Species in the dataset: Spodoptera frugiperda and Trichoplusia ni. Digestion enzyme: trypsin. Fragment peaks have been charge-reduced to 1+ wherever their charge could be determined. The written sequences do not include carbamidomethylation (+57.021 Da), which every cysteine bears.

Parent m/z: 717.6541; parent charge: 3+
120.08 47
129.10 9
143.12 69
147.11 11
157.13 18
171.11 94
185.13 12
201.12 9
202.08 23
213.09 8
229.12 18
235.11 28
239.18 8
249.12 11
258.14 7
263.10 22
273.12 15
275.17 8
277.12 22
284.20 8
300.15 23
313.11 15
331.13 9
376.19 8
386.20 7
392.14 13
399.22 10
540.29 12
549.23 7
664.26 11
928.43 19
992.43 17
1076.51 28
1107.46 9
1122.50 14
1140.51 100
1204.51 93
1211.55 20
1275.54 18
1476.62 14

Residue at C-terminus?
Lysine (K).

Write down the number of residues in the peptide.
Number of residues: 19.

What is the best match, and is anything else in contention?
VALDFESNAPDSAM(ox)M(ox)HQQK
Assignment confidence: high
Next best: -

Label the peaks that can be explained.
{"120.08": "F immonium", "129.10": "y1-H2O", "143.12": "a2", "147.11": "y1", "157.13": "int. AL-CO", "171.11": "b2", "185.13": "int. AL", "201.12": "int. LD-CO", "202.08": "int. SN", "213.09": "int. PD", "229.12": "int. LD", "235.11": "int. DF-CO", "249.12": "int. FE-CO", "258.14": "y2-NH3", "263.10": "int. DF", "273.12": "int. SNA", "275.17": "y2", "277.12": "int. FE", "284.20": "b3", "300.15": "int. ALD", "313.11": "int. ESN-H2O", "331.13": "int. ESN", "376.19": "int. LDF", "386.20": "y3-NH3", "392.14": "int. DFE", "399.22": "b4", "540.29": "y4", "928.43": "y8-CH4SO", "992.43": "y8", "1107.46": "y9", "1140.51": "y10-CH4SO", "1204.51": "y10", "1211.55": "y11-CH4SO", "1275.54": "y11", "1476.62": "y13"}

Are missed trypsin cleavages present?
Zero missed sites.

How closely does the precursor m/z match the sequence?
Calc. m/z 717.6542, error -0.2 ppm.